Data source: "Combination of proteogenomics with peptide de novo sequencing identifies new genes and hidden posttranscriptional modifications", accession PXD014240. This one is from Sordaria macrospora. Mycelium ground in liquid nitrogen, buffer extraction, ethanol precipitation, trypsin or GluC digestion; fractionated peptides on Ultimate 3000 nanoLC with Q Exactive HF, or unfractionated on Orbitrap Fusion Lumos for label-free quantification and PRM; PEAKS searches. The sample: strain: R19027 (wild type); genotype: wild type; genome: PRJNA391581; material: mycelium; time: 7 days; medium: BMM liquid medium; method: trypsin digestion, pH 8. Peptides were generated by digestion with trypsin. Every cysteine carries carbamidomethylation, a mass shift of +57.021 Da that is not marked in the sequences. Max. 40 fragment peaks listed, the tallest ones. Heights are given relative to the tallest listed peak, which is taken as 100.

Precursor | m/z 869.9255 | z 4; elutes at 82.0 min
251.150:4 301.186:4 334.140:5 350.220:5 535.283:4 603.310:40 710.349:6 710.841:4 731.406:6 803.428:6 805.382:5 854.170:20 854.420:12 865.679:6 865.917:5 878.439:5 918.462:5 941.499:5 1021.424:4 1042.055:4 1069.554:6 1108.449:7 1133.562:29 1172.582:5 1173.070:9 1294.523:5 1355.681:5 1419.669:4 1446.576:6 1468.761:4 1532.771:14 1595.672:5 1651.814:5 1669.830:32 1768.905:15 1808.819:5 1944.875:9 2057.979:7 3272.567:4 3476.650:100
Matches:
  GFEWDKEESWTSLIVHLATNPGTM[+15.9949]KPAGGSSK - 90%
PTMs: oxidation on M24
Elemental formula: C154H234N40O50S
Calculated monoisotopic mass: 3475.6718 Da
Precursor mass error: +0.3 ppm
Matched intensity: 54%
Source protein: Uncharacterized protein (SMACR_00711, A0A8S8ZSX0)
Location: 137-168
Protein's organism: Sordaria macrospora
Measured neutral mass: 3475.673 Da
Order not fixed by the main ion series: G1-F2, W4-E8, T11-L13, A18-N20, P21-T23, P26-K32
Identified fragments:
251.150 4 int HL
301.186 4 ?
334.140 5 b_3
350.220 5 int IVH
535.283 4 ?
603.310 40 y_7
710.349 6 y_15++
710.841 4 ?
731.406 6 y_8
803.428 6 ?
805.382 5 ?
854.170 20 ?
854.420 12 ?
865.679 6 p-NH3++++
865.917 5 ?
878.439 5 y_9
918.462 5 ?
941.499 5 y_19++
1021.424 4 b_8
1042.055 4 ?
1069.554 6 ?
1108.449 7 b_9
1133.562 29 y_12
1172.582 5 b_20++
1173.070 9 ?
1294.523 5 b_10
1355.681 5 y_15-CH4SO
1419.669 4 y_15
1446.576 6 ?
1468.761 4 ?
1532.771 14 y_16
1595.672 5 b_13
1651.814 5 y_17-H2O
1669.830 32 y_17
1768.905 15 y_18
1808.819 5 ?
1944.875 9 b_16
2057.979 7 b_17
3272.567 4 y_30
3476.650 100 ?